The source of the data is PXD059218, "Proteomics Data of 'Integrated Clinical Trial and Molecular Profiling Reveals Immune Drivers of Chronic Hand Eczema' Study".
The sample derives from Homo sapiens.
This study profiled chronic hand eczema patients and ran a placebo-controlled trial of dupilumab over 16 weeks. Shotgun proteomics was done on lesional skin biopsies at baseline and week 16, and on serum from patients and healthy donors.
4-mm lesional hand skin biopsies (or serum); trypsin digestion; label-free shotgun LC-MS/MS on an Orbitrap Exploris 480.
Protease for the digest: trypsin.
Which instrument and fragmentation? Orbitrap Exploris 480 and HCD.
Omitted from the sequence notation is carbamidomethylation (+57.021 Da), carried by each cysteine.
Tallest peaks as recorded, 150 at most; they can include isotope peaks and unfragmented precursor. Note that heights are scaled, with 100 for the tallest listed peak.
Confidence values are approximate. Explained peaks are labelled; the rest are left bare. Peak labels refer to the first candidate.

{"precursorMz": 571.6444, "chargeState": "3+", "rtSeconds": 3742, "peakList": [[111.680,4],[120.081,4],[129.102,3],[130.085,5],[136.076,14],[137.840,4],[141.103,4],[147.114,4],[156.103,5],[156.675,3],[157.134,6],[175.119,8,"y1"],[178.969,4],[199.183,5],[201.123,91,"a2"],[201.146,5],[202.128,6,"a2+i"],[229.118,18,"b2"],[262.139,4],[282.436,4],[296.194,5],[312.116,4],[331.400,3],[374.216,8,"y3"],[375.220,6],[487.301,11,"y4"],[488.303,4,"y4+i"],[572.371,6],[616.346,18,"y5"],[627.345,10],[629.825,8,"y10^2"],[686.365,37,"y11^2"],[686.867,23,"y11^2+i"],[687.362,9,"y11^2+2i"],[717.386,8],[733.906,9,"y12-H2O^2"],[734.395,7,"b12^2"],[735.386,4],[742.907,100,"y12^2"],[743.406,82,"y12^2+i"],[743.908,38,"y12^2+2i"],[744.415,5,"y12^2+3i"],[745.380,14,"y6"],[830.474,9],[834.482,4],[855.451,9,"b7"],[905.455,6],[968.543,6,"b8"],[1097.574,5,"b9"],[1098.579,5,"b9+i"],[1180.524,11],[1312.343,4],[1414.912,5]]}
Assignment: DIILREDLEELQAR
Confidence in the match: very strong, 99%
Close rivals: none in contention
PTMs: none
Calculated mass: 1711.9105 Da
Precursor error: +0.5 ppm
Bond coverage: 10 of 13
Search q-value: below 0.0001
Stretches of unproven order: D1-I2, R5-D7